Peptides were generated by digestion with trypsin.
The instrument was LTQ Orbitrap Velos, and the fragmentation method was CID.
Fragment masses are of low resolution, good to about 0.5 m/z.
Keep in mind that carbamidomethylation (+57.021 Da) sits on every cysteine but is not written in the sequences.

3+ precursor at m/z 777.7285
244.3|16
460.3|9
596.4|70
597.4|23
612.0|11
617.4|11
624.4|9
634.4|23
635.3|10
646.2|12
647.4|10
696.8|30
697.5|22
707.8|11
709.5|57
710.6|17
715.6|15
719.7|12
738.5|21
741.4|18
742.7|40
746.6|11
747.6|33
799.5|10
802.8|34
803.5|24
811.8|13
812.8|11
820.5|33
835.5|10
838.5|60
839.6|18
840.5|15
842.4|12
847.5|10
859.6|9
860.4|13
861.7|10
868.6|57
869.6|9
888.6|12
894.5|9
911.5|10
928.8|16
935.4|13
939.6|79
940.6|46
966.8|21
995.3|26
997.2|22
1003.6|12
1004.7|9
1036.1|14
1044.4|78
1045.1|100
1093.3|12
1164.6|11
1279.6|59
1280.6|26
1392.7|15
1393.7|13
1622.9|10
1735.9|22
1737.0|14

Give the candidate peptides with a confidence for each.
#1 FVCQVWDSAADITEIPVGVPK (99%)

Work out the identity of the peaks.
939.6 → y9
1044.4 → b19++
596.4 → y6
838.5 → y8
1279.6 → b11
709.5 → y7
868.6 → b15++
940.6 → y9 isotope
802.8 → b14-H2O++
747.6 → b13++
820.5 → b6
696.8 → b12++
995.3 → b18++
1280.6 → b11 isotope
597.4 → y6 isotope
634.4 → b5
1735.9 → b15
966.8 → b17++
738.5 → b13-H2O++
839.6 → y8 isotope
710.6 → y7 isotope
244.3 → y2
1392.7 → b12
1737.0 → b15 isotope
811.8 → b14++
935.4 → b7
1393.7 → b12 isotope
1093.3 → b20++
1164.6 → b10
1622.9 → b14
635.3 → b5 isotope
859.6 → b15-H2O++

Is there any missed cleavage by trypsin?
Zero.